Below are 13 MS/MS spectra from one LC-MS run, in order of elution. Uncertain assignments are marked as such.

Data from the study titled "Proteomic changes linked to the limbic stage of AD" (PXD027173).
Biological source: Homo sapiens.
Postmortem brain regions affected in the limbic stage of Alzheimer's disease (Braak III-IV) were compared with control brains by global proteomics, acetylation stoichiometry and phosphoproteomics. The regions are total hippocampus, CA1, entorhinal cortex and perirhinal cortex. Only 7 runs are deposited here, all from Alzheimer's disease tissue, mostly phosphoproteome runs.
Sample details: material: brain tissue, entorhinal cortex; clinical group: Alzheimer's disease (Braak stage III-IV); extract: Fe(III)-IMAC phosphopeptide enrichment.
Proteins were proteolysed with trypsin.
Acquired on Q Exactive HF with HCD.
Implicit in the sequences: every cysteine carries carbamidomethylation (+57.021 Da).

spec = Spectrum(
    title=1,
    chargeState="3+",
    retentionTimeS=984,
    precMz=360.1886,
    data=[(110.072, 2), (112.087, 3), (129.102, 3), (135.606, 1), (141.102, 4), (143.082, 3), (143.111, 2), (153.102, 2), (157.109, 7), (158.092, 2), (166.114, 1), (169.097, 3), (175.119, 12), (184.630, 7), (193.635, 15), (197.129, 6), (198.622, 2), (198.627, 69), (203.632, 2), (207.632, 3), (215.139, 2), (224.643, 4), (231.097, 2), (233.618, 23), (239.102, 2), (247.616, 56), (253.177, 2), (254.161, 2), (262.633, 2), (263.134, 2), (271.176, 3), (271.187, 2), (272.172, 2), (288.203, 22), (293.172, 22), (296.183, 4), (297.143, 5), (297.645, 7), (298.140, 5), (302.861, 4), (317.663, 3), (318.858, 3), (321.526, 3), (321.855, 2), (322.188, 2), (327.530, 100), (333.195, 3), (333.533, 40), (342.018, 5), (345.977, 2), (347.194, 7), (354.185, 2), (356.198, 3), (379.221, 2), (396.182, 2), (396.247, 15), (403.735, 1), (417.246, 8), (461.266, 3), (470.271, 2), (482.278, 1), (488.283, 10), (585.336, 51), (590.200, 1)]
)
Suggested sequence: RRT(+79.97)PAEIR
Confidence: 99%
Modifications: phosphorylation on T3
Formula: C41H76N17O15P
Intensity explained: 69%
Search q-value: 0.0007
Precursor neutral mass: 1077.544 Da
Peak identities: y1 175.119, y2 288.203, y3 417.246, y4 488.283, y5 585.336, y5^2+ 293.172, b2^2+ 157.109, b3^2+ 247.616, b6^2+ 396.182, y1-NH3 158.092, y2-NH3 271.176, y4-H2O 470.271, b2-NH3 296.183, b3-H3PO4 396.247, b3-H3PO4^2+ 198.627, b3-NH3^2+ 239.102, b6-H3PO4^2+ 347.194, b7-H3PO4^2+ 403.735, precursor-H3PO4^3+ 327.530, precursor-H2O^3+ 354.185, PA-CO internal 141.102, PA internal 169.097, PAE internal 298.140, R-NH3 immonium 112.087

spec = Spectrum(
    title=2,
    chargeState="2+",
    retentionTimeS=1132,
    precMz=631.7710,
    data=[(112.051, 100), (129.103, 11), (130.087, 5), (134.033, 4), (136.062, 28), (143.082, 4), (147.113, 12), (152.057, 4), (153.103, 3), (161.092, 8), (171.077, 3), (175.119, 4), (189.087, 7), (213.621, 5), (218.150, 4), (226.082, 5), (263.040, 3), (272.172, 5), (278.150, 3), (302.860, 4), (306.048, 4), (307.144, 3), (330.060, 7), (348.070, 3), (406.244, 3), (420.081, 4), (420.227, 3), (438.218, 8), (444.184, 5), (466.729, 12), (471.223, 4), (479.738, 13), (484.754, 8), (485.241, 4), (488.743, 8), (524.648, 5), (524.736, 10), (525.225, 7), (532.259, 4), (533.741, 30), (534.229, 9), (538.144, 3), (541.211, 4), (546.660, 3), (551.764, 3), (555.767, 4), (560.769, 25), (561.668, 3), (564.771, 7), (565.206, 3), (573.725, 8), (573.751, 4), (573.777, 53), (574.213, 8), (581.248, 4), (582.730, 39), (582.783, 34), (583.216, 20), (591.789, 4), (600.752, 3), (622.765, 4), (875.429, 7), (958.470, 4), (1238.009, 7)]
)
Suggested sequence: TSTS(+79.97)EKELCK
Confidence: 98%
Modifications: phosphorylation on S4
Formula: C47H84N13O23PS
Intensity explained: 19%
Precursor neutral mass: 1261.527 Da
Peak identities: y1 147.113, y2 307.144, y3 420.227, y9^2+ 581.248, b2 189.087, y1-H2O 129.103, y1-NH3 130.087, y7-H3PO4 875.429, y7-H3PO4^2+ 438.218, y8-H3PO4^2+ 488.743, y9-H3PO4^2+ 532.259, b2-H2O 171.077, a2 161.092, precursor-H3PO4^2+ 582.783, precursor-H2O^2+ 622.765

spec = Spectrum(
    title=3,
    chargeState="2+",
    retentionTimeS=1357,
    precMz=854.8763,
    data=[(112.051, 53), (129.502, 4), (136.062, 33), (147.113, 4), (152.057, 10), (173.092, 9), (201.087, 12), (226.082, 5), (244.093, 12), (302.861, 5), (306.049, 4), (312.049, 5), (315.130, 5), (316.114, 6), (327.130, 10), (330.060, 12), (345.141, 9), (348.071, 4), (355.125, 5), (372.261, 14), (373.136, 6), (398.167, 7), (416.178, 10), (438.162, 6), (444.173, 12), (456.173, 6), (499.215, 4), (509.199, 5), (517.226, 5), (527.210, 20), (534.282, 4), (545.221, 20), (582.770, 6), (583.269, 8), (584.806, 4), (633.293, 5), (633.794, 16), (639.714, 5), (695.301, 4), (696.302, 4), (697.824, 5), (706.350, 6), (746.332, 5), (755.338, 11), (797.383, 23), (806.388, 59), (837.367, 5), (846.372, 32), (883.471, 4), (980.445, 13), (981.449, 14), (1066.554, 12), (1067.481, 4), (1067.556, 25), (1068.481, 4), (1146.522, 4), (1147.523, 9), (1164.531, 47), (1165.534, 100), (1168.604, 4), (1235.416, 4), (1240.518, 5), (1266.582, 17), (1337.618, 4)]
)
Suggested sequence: AEDGATPSPSNET(+79.97)PKK
Confidence: 85%
Could also be: AEDGATPSPS(+79.97)NETPKK, probability 10%
Modifications: phosphorylation on T13
Formula: C67H110N19O31P
Intensity explained: 33%
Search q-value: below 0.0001
Precursor neutral mass: 1707.738 Da
Peak identities, taking the likeliest candidate: y1 147.113, y3 372.261, y8 980.445, y9 1067.481, y10 1164.531, y10^2+ 582.770, y11^2+ 633.293, b2 201.087, b3 316.114, b4 373.136, b5 444.173, b6 545.221, y10-H3PO4 1066.554, y10-H2O 1146.522, b4-H2O 355.125, b6-H2O 527.210, a2 173.092, a4 345.141, a5 416.178, a6 517.226, DGA internal 244.093, y10^2+ isotope 583.269, y8 isotope 981.449, y9 isotope 1068.481

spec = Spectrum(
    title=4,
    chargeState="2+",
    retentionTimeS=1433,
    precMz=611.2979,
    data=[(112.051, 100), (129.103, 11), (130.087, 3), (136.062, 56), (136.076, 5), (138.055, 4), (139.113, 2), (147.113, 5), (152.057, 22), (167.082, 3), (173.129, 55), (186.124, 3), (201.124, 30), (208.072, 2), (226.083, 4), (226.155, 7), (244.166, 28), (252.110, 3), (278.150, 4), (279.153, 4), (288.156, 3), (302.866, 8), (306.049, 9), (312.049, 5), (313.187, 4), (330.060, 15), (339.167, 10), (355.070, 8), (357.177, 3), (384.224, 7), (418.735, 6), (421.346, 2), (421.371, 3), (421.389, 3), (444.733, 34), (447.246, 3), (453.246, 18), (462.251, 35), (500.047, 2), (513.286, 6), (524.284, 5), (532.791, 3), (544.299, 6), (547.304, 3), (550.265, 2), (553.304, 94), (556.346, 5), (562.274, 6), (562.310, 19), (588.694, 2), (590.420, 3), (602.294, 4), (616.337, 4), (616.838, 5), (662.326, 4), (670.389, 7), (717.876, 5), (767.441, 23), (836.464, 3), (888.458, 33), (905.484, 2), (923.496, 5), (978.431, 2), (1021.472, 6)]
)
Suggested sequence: SLSS(+79.97)PGGPSKPK
Confidence: 99%
Modifications: phosphorylation on S4
Formula: C49H85N14O20P
Intensity explained: 35%
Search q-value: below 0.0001
Precursor neutral mass: 1220.581 Da
Peak identities: y1 147.113, y2 244.166, y5 556.346, y7 670.389, y8 767.441, y8^2+ 384.224, y10 1021.472, b2 201.124, b3 288.156, b10 978.431, y1-H2O 129.103, y1-NH3 130.087, y2-H2O 226.155, y9-H3PO4 836.464, y9-H3PO4^2+ 418.735, y10-H3PO4 923.496, y10-H3PO4^2+ 462.251, b4-H3PO4 357.177, a2 173.129, precursor-H3PO4^2+ 562.310, precursor-H2O^2+ 602.294, PSK internal 313.187, PGGPSK internal 524.284

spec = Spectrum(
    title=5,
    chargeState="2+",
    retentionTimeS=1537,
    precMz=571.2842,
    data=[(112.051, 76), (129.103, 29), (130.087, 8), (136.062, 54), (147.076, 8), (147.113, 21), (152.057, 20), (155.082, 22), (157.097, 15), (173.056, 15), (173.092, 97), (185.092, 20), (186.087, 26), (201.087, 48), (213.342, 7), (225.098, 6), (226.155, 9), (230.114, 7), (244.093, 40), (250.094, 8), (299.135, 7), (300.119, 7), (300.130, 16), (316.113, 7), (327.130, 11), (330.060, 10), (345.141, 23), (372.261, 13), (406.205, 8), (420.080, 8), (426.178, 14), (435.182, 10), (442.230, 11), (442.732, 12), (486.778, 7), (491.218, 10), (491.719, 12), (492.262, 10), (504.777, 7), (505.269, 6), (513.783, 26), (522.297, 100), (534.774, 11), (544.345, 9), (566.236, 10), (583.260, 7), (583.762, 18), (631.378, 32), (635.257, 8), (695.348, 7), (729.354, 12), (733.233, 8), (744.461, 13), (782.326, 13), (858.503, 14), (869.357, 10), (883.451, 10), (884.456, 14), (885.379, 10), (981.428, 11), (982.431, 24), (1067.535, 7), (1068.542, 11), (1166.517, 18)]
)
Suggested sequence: ANNLSSLS(+79.97)KK
Confidence: 45%
Could also be: ANNLSS(+79.97)LSKK, probability 45%; ANNLS(+79.97)SLSKK, probability 10%
Precursor neutral mass: 1140.554 Da
Peak identities, taking the likeliest candidate: y1 147.113, y6 729.354, b2 186.087, b3 300.130, y1-H2O 129.103, y1-NH3 130.087, y5-H3PO4 544.345, y6-H3PO4 631.378, y7-H3PO4 744.461, y8-H3PO4 858.503, y9-H3PO4^2+ 486.778, precursor-H3PO4^2+ 522.297

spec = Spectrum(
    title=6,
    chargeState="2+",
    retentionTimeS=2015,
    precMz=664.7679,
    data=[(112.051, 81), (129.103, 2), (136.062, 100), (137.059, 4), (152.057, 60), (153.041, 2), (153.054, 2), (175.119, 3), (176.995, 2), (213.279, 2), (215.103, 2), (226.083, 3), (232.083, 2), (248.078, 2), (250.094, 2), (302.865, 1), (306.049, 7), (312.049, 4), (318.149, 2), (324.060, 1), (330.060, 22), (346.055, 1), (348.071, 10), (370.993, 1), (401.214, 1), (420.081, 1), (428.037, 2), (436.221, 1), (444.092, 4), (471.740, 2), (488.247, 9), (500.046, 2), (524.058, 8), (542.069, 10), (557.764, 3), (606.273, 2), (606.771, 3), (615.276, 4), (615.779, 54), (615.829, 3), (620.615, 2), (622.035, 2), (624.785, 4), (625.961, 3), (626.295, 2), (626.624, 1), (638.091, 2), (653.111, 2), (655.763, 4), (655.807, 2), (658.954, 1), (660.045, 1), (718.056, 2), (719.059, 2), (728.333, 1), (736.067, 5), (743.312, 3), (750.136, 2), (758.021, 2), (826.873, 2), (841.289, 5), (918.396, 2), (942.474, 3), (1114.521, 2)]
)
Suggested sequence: S(+79.97)RSWEDSPER
Confidence: 80%
Could also be: SRS(+79.97)WEDSPER, probability 5%
Precursor neutral mass: 1327.521 Da
Peak identities, taking the likeliest candidate: y1 175.119, y3 401.214, y4 488.247, y7 918.396, b6 841.289, b6-H3PO4 743.312, precursor-H3PO4^2+ 615.779, precursor-H2O^2+ 655.763

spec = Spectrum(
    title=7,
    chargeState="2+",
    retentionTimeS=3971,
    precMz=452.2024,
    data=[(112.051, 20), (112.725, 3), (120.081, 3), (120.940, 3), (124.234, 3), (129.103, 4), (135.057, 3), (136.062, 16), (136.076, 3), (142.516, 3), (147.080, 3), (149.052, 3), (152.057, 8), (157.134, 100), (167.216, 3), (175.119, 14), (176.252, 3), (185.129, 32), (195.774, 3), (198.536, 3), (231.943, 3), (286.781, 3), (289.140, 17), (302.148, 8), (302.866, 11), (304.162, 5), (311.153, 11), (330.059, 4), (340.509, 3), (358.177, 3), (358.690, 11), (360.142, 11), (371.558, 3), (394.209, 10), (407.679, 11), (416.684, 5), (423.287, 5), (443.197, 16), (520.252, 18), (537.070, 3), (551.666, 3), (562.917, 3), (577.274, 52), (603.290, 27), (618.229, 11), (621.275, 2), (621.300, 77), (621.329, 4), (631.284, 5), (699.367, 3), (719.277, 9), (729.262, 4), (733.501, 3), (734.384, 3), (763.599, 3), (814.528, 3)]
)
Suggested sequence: ALTS(+79.97)FER
Confidence: 99%
Modifications: phosphorylation on S4
Formula: C36H59N10O15P
Intensity explained: 53%
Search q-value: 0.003
Precursor neutral mass: 902.390 Da
Peak identities: y1 175.119, y2 304.162, y4 618.229, y5 719.277, y5^2+ 360.142, y6^2+ 416.684, b2 185.129, y4-H3PO4 520.252, y5-H3PO4 621.300, y5-H3PO4^2+ 311.153, y6-H3PO4 734.384, y6-H2O^2+ 407.679, a2 157.134, precursor-H2O^2+ 443.197, F immonium 120.081

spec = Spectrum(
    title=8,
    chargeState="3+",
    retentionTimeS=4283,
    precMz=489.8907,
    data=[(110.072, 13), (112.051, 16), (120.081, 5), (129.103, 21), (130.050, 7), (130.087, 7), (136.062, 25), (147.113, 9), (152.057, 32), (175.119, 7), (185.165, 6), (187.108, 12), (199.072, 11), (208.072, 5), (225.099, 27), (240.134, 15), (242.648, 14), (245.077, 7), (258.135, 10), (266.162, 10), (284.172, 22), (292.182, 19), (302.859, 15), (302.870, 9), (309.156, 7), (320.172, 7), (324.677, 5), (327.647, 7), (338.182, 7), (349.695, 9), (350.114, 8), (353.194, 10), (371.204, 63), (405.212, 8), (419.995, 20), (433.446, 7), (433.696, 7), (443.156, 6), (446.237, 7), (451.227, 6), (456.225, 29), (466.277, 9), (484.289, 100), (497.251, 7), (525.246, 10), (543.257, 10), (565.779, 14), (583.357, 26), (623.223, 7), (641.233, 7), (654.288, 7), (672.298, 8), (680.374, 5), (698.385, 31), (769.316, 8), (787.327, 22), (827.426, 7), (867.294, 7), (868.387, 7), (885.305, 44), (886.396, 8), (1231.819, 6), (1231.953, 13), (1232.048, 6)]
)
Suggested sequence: (-17.03)-QKS(+79.97)FSEDVISHK
Confidence: 95%
Could also be: (-17.03)-QKSFS(+79.97)EDVISHK, probability 5%
Modifications: cyclisation to pyroglutamate on the N-terminus and phosphorylation on S3
Formula: C61H95N16O24P
Intensity explained: 68%
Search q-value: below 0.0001
Precursor neutral mass: 1466.650 Da
Peak identities, taking the likeliest candidate: y1 147.113, y2 284.172, y3 371.204, y4 484.289, y4^2+ 242.648, y5 583.357, y5^2+ 292.182, y6 698.385, y6^2+ 349.695, y7 827.426, b2 240.134, b5 641.233, b7 885.305, b7^2+ 443.156, y1-H2O 129.103, y1-NH3 130.087, y2-H2O 266.162, y3-H2O 353.194, y4-H2O 466.277, y6-H2O 680.374, y7-H2O^2+ 405.212, y10-H3PO4^2+ 565.779, b3-H3PO4 309.156, b4-H3PO4 456.225, b5-H3PO4 543.257, b5-H2O 623.223, b6-H3PO4 672.298, b7-H3PO4 787.327, b7-H2O 867.294, b8-H3PO4 886.396, SH internal 225.099, ED internal 245.077, ISH-H2O internal 320.172, ISH internal 338.182, H immonium 110.072, F immonium 120.081

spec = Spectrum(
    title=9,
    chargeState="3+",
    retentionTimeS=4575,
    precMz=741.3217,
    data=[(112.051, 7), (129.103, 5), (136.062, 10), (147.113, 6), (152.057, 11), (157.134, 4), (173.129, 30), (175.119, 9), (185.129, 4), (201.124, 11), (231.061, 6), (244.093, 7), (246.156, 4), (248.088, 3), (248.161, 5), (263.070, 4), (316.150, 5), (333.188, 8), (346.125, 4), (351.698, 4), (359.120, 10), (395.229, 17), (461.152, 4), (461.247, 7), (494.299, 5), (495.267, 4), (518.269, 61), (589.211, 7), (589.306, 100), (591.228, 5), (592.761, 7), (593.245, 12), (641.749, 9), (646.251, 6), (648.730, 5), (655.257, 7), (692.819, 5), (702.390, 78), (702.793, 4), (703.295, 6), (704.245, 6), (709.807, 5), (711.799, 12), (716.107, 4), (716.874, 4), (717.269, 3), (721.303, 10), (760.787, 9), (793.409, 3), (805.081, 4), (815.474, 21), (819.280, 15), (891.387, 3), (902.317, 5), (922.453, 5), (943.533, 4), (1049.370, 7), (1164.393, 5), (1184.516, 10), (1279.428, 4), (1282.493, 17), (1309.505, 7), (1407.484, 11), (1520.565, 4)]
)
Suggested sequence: S(+79.97)RTS(+79.97)VQTEDDQLIAGQSAR
Confidence: 50%
Could also be: SRT(+79.97)S(+79.97)VQTEDDQLIAGQSAR, probability 30%; S(+79.97)RT(+79.97)SVQTEDDQLIAGQSAR, probability 20%
Precursor neutral mass: 2220.943 Da
Peak identities, taking the likeliest candidate: y1 175.119, y2 246.156, y3 333.188, y4 461.247, y5 518.269, y6 589.306, y7 702.390, y7^2+ 351.698, y8 815.474, y9 943.533, b6 819.280, b8 1049.370, b9 1164.393, b10 1279.428, b11 1407.484, b11^2+ 704.245, b12 1520.565, b12^2+ 760.787, b5-H3PO4 593.245, b6-H3PO4 721.303, b7-H2O 902.317, b10-H3PO4^2+ 591.228, b11-H3PO4 1309.505, b11-H3PO4^2+ 655.257, b12-H3PO4^2+ 711.799, IA-CO internal 157.134, IA internal 185.129, DD internal 231.061, DQ internal 244.093, TED internal 346.125, DDQ internal 359.120, TEDD internal 461.152

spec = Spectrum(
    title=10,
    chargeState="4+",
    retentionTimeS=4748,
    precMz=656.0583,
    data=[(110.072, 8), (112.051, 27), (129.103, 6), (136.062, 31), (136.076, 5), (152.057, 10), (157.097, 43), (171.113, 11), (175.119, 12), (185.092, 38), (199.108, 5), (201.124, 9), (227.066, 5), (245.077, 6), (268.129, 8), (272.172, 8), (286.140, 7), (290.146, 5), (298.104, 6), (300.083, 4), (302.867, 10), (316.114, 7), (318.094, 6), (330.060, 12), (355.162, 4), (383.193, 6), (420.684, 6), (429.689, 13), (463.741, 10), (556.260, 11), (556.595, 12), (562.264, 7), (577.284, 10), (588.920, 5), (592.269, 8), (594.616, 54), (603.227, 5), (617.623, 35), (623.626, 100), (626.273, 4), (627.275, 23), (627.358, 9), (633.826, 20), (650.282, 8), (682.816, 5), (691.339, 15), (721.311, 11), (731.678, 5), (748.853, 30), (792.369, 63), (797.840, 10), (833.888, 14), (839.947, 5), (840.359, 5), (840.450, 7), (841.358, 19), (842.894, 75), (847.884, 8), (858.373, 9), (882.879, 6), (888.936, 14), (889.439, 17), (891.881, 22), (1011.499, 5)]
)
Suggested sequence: EDALDDSVSSSSVHAS(+79.97)PLASSPVRK
Confidence: 20%
Could also be: EDALDDSVS(+79.97)SSSVHASPLASSPVRK, probability 10%; EDALDDSVSS(+79.97)SSVHASPLASSPVRK, probability 10%; EDALDDSVSSSSVHASPLASS(+79.97)PVRK, probability 5%
Precursor neutral mass: 2620.204 Da
Peak identities, taking the likeliest candidate: y17^2+ 888.936, y21^3+ 731.678, y22^4+ 577.284, b2 245.077, b3 316.114, y1-H2O 129.103, y17-H3PO4^2+ 839.947, b2-H2O 227.066, b3-H2O 298.104, H immonium 110.072, y17-H3PO4^2+ isotope 840.450, y17^2+ isotope 889.439

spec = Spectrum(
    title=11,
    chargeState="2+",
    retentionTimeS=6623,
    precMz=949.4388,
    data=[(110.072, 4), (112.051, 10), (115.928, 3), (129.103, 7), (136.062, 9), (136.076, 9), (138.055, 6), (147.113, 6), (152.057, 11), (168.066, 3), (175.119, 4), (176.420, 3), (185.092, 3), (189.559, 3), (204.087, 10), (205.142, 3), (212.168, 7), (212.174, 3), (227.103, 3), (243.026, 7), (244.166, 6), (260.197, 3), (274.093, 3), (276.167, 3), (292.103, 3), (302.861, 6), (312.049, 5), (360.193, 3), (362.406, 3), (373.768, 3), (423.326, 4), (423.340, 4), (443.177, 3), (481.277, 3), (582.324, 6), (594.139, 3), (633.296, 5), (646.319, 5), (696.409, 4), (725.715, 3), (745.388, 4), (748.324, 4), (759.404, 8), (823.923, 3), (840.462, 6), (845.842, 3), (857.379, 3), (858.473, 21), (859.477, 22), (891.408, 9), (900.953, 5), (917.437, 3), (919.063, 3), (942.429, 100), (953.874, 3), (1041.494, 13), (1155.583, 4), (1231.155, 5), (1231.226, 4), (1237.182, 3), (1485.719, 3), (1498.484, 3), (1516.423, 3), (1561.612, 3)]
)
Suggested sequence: YLTAS(+79.97)QLVPPDNQDTR
Confidence: 60%
Could also be: YLT(+79.97)ASQLVPPDNQDTR, probability 30%
Precursor neutral mass: 1896.863 Da
Peak identities, taking the likeliest candidate: y1 175.119, y2 276.167, y5 633.296, y6 748.324, y8 942.429, y9 1041.494, b7 857.379, b3-H2O 360.193, b6-H3PO4 646.319, b7-H3PO4 759.404, b8-H3PO4 858.473, Y immonium 136.076, b8-H3PO4 isotope 859.477

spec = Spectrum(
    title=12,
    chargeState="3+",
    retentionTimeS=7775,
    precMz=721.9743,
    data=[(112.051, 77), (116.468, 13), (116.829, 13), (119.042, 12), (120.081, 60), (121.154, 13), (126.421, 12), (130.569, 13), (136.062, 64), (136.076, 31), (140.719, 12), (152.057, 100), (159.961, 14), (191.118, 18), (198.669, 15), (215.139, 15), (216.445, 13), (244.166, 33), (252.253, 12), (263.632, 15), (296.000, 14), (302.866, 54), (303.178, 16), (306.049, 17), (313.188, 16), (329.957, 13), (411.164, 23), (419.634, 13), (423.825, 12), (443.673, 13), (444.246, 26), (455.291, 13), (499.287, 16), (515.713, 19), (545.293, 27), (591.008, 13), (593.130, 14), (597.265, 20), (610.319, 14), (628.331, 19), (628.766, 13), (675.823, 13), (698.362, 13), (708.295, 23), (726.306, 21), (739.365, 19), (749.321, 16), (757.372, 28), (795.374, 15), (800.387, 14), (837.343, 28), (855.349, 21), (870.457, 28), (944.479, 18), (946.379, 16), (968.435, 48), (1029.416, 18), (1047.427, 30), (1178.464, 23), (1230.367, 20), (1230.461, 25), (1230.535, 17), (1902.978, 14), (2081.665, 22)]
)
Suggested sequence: FGLEGDEESTMLEESVS(+79.97)PK
Confidence: 90%
Modifications: phosphorylation on S17
Formula: C88H139N20O39PS
Intensity explained: 32%
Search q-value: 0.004
Precursor neutral mass: 2162.901 Da
Peak identities: y2 244.166, y3 411.164, y5 597.265, y6 726.306, y7 855.349, y8 968.435, y3-H3PO4 313.188, y5-H3PO4 499.287, y6-H3PO4 628.331, y6-H2O 708.295, y7-H3PO4 757.372, y7-H2O 837.343, y8-H3PO4 870.457, b9-H2O 946.379, b10-H2O 1047.427, b11-H2O 1178.464, F immonium 120.081

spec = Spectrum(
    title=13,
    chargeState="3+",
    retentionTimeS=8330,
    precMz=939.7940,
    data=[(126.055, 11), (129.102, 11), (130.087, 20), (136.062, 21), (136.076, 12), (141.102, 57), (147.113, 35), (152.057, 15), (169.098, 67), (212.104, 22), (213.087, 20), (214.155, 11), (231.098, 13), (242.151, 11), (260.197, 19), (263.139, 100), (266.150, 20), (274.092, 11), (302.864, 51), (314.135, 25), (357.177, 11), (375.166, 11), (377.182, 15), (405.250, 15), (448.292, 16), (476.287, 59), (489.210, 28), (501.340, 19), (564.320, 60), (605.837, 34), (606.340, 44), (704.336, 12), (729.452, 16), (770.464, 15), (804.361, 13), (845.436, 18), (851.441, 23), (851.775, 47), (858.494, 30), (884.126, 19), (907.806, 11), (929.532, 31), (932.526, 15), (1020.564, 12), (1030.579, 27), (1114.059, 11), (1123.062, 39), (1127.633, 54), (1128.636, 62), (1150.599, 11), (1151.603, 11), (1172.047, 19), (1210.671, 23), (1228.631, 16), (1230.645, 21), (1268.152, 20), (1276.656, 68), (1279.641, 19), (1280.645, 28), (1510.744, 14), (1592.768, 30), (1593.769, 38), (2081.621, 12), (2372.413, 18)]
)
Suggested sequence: APPPLPPVYSMETET(+79.97)PTAEDIQLLK
Confidence: 95%
Modifications: phosphorylation on T15
Formula: C124H198N27O43PS
Intensity explained: 54%
Precursor neutral mass: 2816.360 Da
Peak identities: y1 147.113, y2 260.197, y4 501.340, y6 729.452, y7 858.494, y8 929.532, y9 1030.579, y10 1127.633, y10^2+ 564.320, b2 169.098, b3 266.150, b5 476.287, b9 932.526, b11 1150.599, b12 1279.641, y1-H2O 129.102, y1-NH3 130.087, y11-H3PO4 1210.671, y11-H3PO4^2+ 605.837, b15-H3PO4 1592.768, a2 141.102, a5 448.292, DIQ internal 357.177, PPPL internal 405.250, Y immonium 136.076, y11-H3PO4^2+ isotope 606.340, y10 isotope 1128.636, b11 isotope 1151.603, b12 isotope 1280.645, b15-H3PO4 isotope 1593.769